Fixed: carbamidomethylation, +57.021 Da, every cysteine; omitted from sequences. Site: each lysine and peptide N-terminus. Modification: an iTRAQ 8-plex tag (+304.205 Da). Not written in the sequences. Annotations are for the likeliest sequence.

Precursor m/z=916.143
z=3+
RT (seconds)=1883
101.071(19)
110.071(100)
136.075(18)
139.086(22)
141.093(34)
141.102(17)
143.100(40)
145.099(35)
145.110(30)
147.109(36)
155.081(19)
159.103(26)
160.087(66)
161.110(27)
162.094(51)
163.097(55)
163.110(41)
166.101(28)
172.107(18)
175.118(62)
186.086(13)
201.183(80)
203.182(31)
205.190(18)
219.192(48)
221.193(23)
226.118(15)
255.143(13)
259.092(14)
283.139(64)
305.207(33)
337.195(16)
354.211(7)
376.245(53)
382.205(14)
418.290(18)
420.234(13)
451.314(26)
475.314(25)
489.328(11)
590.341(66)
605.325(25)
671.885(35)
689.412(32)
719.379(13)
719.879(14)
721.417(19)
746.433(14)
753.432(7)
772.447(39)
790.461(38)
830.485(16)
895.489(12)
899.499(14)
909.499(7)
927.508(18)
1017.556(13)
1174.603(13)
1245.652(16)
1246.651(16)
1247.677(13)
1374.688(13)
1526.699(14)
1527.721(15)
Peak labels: 101.071 is imm Q; 110.071 is imm H; 175.118 is y1+; 283.139 is PGQ internal; 305.207 is tag ion; 376.245 is b1+; 382.205 is PGQV internal; 475.314 is b2+; 590.341 is b3+; 605.325 is b9++; 689.412 is b4+; 719.379 is b11++; 719.879 is b11++ isotope; 772.447 is b5-H2O+; 790.461 is b5+; 830.485 is y8-CH4SO+; 909.499 is b6-H2O+; 927.508 is b6+; 1245.652 is y12-CH4SO+; 1246.651 is y12-CH4SO+ isotope; 1374.688 is y13-CH4SO+
Best match: AVDVTHPGQVEAENTGVM(ox)GVFLR (90%)
Modifications: oxidation on M18 | Elemental formula: C112[13C]7H192N33[15N]O38S | Monoisotopic mass: 2745.4063 Da | Share of listed intensity explained: 39% | Protein's organism: Microcystis aeruginosa | Neutral mass: 2745.407 Da | Specificity: one end was not made by the enzyme | Stretches of unproven order: P7-Q9, V10-E11, A12-L22

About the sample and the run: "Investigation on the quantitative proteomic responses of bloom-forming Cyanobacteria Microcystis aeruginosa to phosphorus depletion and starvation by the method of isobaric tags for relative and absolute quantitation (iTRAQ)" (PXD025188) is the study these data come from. The specimen is from Microcystis aeruginosa. The study asks how phosphorus limitation changes the proteome of the bloom-forming cyanobacterium Microcystis aeruginosa FACHB-905 and its microcystin production. Cultures were grown for 7 days at 5.4, 0.054 or 0 mg/L phosphorus, and biological replicates were combined in one 8-plex iTRAQ experiment. The runs are the 15 SCX fractions of that single labelled mixture. The sample: strain: FACHB-905; material: cells; medium: BG-11 with varied phosphorus; time: 7 days; mixed conditions: phosphorus 5.4 mg/L (2 replicates), 0.054 mg/L (3 replicates), 0 mg/L (3 replicates); fraction: SCX fraction 9. The digestion used trypsin. Instrument: Q Exactive HF, HCD.